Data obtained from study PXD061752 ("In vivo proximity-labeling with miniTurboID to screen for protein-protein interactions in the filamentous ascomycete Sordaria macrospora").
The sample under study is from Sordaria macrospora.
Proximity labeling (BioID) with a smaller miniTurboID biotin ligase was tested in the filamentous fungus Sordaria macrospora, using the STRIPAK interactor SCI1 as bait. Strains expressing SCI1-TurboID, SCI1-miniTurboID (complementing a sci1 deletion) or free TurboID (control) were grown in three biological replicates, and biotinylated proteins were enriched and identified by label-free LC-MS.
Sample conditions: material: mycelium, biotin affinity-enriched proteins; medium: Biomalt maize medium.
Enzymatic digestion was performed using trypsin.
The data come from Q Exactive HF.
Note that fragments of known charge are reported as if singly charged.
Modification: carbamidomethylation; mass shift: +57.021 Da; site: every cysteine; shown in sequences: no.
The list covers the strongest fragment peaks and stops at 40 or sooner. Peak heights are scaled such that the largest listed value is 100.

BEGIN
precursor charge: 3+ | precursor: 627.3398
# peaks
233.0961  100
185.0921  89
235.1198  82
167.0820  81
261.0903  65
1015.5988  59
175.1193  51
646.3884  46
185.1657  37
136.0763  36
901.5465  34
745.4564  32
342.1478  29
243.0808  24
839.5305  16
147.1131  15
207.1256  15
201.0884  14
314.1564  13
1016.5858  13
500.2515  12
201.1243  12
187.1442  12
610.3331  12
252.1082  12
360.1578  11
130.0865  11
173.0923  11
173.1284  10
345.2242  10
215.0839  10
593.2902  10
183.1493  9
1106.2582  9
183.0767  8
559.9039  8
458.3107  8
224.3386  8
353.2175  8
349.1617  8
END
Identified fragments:
| m/z | ion |
|---|---|
| 175.1193 | y(1) +R |
| 345.2242 | y(3) +AV |
| 458.3107 | y(4) +L |
| 646.3884 | y(6) +ST |
| 745.4564 | y(7) +V |
| 901.5465 | y(9) +GV |
| 1015.5988 | y(10) +N |
| 261.0903 | b(2) +EM |
| 360.1578 | b(3) +V |
| 243.0808 | b(2)-H2O |
| 342.1478 | b(3)-H2O |
| 233.0961 | a(2) |
| 173.1284 | int(IS-CO) |
| 201.1243 | int(IS) |
| 207.1256 | int(PH-CO) |
| 235.1198 | int(PH) |
| 252.1082 | int(HN) |
| 349.1617 | int(PHN) |
Match: EMVISAPHNGVVSTLAVR
Chance of being right: 0.99
Elemental formula: C81H138N24O25S
Share of listed intensity explained: 58%
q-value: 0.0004
Protein: Pyruvate carboxylase (SMACR_05967, A0A8S8ZUM7)
Peptide ends: one end was not made by the enzyme